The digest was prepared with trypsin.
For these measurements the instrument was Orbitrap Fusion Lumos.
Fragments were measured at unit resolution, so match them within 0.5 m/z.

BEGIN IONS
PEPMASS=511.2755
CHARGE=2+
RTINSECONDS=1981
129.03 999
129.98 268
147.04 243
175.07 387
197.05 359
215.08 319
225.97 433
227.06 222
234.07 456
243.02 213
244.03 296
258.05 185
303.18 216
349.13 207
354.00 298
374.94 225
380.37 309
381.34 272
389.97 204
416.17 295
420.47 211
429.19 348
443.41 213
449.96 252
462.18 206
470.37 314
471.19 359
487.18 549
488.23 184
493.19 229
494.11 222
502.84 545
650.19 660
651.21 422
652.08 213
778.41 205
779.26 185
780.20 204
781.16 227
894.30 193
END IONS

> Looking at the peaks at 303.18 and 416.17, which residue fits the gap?
Observed difference: 112.99. Matching residue: leucine or isoleucine (L/I). Residue mass: 113.08.

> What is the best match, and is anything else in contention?
ENQYALRK - 99%

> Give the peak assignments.
y1-H2O (129.03); y5 (650.19); y4 (487.18); b2-H2O (225.97); b3-H2O (354.00); b2 (244.03); y3 (416.17); y1 (147.04); y2 (303.18); y6 (778.41); y4 isotope (488.23)